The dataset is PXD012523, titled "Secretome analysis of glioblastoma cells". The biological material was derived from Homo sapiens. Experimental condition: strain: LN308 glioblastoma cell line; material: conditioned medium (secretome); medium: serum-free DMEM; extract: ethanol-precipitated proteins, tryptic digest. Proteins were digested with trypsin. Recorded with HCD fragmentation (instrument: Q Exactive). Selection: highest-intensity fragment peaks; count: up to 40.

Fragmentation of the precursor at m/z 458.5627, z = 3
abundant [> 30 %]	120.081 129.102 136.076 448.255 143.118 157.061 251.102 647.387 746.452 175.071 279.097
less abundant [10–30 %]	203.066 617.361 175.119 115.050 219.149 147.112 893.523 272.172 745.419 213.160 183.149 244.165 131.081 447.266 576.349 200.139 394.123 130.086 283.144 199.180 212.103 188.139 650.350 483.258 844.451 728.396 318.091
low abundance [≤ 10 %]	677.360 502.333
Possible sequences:
1. SDDYFVAKPGFK, probability 99%
Modified residues: none
Precursor error: -0.0 ppm
Intensity explained: 61%
Protein: Platelet-derived growth factor D (PDGFD, Q9GZP0)
Protein positions: 153-164
Species: Homo sapiens
Measured neutral mass: 1372.666 Da
Peaks accounted for:
  120.08 imm. F
  129.10 y1-H2O+
  130.09 y1-NH3+
  136.08 imm. Y
  147.11 y1+
  175.07 a2+
  200.14 internal AK
  203.07 b2+
  251.10 internal DY-CO
  279.10 internal DY
  318.09 b3+
  394.12 internal DDY
  447.27 y8++
  448.26 y4+
  576.35 y5+
  647.39 y6+
  746.45 y7+
  893.52 y8+